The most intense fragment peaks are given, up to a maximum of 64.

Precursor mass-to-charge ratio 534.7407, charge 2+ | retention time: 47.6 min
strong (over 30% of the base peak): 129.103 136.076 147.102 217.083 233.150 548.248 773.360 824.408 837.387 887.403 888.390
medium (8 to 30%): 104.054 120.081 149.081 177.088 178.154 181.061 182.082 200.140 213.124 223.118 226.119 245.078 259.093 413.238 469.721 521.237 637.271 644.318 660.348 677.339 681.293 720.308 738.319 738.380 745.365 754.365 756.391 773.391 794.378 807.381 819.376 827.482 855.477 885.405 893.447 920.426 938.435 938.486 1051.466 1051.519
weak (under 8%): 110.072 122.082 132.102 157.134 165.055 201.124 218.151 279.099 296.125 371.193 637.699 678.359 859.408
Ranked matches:
1. DEFRPQNY	firm
Chemical formula: C47H65N13O16 | Calculated mass: 1067.4672 Da | Mass error: -0.4 ppm | Explained intensity: 40% | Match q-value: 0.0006 | Protein's organism: Homo sapiens
Assigned peaks: 824.408 -> y6; 136.076 -> imm. Y; 217.083 -> a2; 773.360 -> b6; 548.248 -> b4; 887.403 -> b7; 245.078 -> b2; 182.082 -> y1; 807.381 -> y6-NH3; 677.339 -> y5; 120.081 -> imm. F; 521.237 -> y4; 745.365 -> a6; 859.408 -> a7; 296.125 -> y2; 279.099 -> y2-NH3

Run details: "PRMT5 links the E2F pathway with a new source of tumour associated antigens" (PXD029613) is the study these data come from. Biological source: Homo sapiens. Sample conditions: strain: HCT116; material: colon cancer cells. The workflow contained no protease digestion step. Instrument for these spectra: Orbitrap Fusion Lumos.